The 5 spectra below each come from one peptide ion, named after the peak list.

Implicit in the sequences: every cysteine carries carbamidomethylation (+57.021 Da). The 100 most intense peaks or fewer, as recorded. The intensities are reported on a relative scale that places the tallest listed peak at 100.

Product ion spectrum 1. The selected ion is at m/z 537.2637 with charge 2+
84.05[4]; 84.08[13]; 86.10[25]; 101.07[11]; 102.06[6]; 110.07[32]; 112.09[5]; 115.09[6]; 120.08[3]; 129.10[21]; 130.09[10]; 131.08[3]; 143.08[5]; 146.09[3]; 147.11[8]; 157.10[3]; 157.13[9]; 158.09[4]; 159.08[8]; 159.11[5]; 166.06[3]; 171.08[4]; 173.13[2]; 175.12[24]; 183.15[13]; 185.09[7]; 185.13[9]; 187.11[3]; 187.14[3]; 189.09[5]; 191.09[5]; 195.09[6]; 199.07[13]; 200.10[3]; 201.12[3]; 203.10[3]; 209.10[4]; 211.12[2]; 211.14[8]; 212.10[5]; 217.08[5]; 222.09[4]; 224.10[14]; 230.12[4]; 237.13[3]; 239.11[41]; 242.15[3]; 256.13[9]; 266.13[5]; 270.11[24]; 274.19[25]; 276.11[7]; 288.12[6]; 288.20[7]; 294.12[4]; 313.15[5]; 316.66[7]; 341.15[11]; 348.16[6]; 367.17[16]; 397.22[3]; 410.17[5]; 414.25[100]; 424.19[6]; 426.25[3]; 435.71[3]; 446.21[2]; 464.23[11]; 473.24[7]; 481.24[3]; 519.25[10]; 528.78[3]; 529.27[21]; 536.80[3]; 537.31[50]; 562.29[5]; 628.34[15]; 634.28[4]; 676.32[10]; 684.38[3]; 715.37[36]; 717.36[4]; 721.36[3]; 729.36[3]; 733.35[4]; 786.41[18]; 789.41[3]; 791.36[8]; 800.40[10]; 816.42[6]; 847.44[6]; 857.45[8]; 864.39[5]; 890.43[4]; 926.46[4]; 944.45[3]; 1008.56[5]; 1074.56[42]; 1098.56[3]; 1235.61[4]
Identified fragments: y1 +R 175.12, y4 +PAA 414.25, y5 +D 529.27, y6 +V 628.34, y7 +S 715.37, y8 +A 786.41, y9 +A 857.45, b2 +ES 217.08, b3 +A 288.12, y1-NH3 158.09, y4-NH3 397.22, b2-H2O 199.07, b3-H2O 270.11, b4-H2O 341.15, a1 102.06, a2 189.09, SAA-H2O internal 212.10, SAA internal 230.12, immonium E-H2O 84.05, immonium R-NH3 112.09
Likeliest peptide: ESAASVDPAAR
Match confidence: 99%
Molecular formula: C43H72N14O18
Intensity explained: 33%

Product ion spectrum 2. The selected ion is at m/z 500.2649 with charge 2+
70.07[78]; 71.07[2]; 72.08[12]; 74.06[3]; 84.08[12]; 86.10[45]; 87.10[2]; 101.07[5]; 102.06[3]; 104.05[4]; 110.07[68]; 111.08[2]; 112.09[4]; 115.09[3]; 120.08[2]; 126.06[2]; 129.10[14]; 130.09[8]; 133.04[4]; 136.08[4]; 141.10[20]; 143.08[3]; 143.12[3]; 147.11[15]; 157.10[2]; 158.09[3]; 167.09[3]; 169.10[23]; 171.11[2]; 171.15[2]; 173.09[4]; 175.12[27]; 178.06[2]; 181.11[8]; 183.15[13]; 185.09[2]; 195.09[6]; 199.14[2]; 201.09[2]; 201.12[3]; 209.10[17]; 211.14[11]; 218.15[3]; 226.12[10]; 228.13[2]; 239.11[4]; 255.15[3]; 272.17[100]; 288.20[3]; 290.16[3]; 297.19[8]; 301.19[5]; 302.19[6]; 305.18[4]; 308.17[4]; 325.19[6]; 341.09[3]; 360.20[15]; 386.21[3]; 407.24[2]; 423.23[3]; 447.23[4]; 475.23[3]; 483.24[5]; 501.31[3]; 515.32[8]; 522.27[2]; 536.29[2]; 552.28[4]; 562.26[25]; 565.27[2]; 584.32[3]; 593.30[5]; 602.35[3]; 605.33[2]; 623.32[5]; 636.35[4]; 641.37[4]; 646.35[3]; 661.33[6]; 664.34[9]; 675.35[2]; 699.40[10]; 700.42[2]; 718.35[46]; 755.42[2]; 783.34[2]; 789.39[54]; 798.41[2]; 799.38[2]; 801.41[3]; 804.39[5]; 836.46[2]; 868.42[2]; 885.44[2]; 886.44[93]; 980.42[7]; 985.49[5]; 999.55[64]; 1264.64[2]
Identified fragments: y1 +R 175.12, y3 +GQ 360.20, y4 +D 475.23, y5 +S 562.26, y6 +V 661.33, y7 +G 718.35, y8 +A 789.39, y9 +P 886.44, b2 +IP 211.14, y1-NH3 158.09, y9-H2O 868.42, a2 183.15, GV-CO internal 129.10, PA-CO internal 141.10, GV internal 157.10, PA internal 169.10, PAG internal 226.12, AGV internal 228.13, PAGV internal 325.19, immonium P 70.07, immonium V 72.08, immonium L/I 86.10, immonium Q 101.07, immonium R-NH3 112.09, immonium P iso1 71.07, immonium L/I iso1 87.10
Likeliest peptide: IPAGVSDGQR
Match confidence: 95%
Molecular formula: C41H70N14O15
Intensity explained: 50%

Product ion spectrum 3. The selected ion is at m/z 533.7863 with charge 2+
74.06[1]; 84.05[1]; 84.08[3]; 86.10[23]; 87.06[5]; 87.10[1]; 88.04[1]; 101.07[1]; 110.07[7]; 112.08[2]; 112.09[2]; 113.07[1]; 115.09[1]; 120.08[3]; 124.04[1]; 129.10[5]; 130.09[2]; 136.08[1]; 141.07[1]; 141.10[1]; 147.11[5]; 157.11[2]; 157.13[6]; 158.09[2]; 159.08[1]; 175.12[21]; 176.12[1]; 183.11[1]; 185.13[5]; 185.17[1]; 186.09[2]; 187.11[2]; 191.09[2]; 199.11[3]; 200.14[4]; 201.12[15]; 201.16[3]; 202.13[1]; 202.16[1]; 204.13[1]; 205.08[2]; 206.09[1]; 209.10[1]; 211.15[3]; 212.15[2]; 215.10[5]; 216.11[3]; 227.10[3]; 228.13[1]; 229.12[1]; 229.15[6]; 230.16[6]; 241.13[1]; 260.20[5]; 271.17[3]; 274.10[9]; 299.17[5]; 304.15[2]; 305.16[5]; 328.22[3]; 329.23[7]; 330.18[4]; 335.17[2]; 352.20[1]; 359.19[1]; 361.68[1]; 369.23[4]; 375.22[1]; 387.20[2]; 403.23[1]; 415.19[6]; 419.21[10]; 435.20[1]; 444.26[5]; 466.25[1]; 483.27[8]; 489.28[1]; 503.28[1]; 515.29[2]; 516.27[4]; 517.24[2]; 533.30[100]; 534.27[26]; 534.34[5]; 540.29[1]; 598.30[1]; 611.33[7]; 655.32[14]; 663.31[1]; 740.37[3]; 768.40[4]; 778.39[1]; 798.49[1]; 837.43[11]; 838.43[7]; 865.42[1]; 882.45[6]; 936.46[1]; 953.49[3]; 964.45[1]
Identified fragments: y1 +R 175.12, y3 +PP 369.23, y4 +N 483.27, y5 +D 598.30, y6 +G 655.32, y7 +L 768.40, y8 +N 882.45, y9 +A 953.49, b2 +LA 185.13, b3 +N 299.17, y1-H2O 157.11, y1-NH3 158.09, y3-NH3 352.20, y8-NH3 865.42, y9-NH3 936.46, a2 157.13, a3 271.17, immonium L/I 86.10, immonium N 87.06, immonium D 88.04, immonium R-NH3 112.09, immonium L/I iso1 87.10, y1 iso1 176.12
Likeliest peptide: LANLGDNPPR
Match confidence: 99%
Molecular formula: C45H75N15O15
Intensity explained: 25%

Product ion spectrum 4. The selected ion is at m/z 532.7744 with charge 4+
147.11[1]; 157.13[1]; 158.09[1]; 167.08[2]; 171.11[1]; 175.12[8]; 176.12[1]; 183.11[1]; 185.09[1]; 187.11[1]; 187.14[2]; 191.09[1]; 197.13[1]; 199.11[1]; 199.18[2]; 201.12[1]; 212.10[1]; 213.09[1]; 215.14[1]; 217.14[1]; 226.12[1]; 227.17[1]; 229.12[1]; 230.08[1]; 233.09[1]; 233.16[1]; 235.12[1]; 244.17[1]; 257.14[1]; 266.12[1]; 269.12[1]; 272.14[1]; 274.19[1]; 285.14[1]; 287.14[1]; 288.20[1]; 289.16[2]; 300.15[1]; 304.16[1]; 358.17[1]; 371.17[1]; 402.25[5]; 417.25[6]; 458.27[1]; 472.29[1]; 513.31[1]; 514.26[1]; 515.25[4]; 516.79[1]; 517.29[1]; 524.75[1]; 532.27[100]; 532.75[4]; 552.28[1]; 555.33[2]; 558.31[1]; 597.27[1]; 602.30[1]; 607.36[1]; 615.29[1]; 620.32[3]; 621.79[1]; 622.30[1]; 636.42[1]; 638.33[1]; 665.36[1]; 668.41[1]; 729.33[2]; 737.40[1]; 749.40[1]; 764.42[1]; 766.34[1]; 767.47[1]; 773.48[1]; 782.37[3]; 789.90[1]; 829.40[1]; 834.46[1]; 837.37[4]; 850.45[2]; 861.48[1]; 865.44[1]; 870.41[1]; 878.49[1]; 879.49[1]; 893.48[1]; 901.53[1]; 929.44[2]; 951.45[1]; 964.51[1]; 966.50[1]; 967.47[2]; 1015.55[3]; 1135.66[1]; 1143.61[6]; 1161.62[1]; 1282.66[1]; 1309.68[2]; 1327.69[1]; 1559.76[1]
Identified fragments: y1 +R 175.12, y2 +N 289.16, y3 +I 402.25, y5 +SM 620.32, y7 +SY 870.41, y8 +P 967.47, b9++ 517.29, b10 +Q 1161.62, y1-NH3 158.09, y2-NH3 272.14, b8-H2O 878.49, b8-NH3 879.49, b9-H2O 1015.55, b10-H2O 1143.61, b12-H2O 1327.69, b14-NH3++ 789.90, a2 233.09, y1 iso1 176.12
Likeliest peptide: EMGVRPLIHQPSYSMINR
Match confidence: 90%
Molecular formula: C92H150N28O26S2
Intensity explained: 18%

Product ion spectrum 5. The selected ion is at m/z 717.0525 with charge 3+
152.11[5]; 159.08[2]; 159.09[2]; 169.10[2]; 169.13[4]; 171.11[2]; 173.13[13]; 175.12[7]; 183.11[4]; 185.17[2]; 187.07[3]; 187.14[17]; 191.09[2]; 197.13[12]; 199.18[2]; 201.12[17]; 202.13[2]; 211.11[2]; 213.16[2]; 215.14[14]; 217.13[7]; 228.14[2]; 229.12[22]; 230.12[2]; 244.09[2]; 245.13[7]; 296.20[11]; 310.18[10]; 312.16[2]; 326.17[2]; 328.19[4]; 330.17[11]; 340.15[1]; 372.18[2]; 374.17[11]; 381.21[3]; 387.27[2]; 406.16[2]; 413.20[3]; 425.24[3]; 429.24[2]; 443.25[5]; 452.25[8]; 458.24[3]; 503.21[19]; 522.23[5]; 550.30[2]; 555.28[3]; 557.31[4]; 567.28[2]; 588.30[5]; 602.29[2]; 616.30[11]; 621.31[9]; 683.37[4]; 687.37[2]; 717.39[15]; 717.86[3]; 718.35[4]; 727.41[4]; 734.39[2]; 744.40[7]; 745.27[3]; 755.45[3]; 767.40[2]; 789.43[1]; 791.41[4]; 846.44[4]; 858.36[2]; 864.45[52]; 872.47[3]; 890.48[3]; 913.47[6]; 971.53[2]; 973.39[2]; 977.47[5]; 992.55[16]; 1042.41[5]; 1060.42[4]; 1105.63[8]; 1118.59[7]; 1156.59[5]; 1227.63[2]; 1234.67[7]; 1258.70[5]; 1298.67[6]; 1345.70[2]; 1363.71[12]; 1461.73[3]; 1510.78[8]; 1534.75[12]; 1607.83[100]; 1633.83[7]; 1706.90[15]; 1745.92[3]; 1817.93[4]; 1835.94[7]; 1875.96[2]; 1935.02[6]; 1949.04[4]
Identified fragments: y2 +YK 310.18, y3 +A 381.21, y4 +A 452.25, y5 +D 567.28, y7 +SL 767.40, y8 +P 864.45, y9 +K 992.55, y10 +L 1105.63, y11 +E 1234.67, y12 +E 1363.71, y13 +F 1510.78, y14 +P 1607.83, y15 +V 1706.90, y16 +E 1835.94, y17 +V 1935.02, b2 +LT 215.14, b4 +VE 443.25, y8-H2O 846.44, y12-H2O 1345.70, y16-H2O 1817.93, b2-H2O 197.13, b3-H2O 296.20, b4-H2O 425.24, b12-NH3++ 683.37, a2 187.14, DA-CO internal 159.08, TV-CO internal 173.13, TV-H2O internal 183.11, DA internal 187.07, TV internal 201.12, VE-H2O internal 211.11, PF-CO internal 217.13, VE internal 229.12, PF internal 245.13, TVE-H2O internal 312.16, EVP internal 326.17, VEV internal 328.19, TVE internal 330.17, EEL internal 372.18, PFE internal 374.17, FEE internal 406.16, PSLD internal 413.20, TVEV internal 429.24, PFEE internal 503.21, PSLDAA internal 555.28, PFEELK internal 744.40, TV internal iso1 202.13, VE internal iso1 230.12
Likeliest peptide: LTVEVPFEELKPSLDAAYK
Match confidence: 99%
Molecular formula: C100H157N21O31
Intensity explained: 70%

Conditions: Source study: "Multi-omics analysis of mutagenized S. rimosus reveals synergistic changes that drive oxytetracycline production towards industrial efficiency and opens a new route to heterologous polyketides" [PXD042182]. The origin of the sample is Streptomyces rimosus subsp. rimosus. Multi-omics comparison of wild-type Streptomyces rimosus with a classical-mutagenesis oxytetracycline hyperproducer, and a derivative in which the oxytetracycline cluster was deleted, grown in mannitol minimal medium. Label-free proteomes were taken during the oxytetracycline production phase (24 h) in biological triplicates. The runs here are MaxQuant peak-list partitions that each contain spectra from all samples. Enzymatic digestion was performed using trypsin. Instrument used: Q Exactive HF. Fragment m/z values are singly charged equivalents where a charge could be assigned, and as recorded otherwise.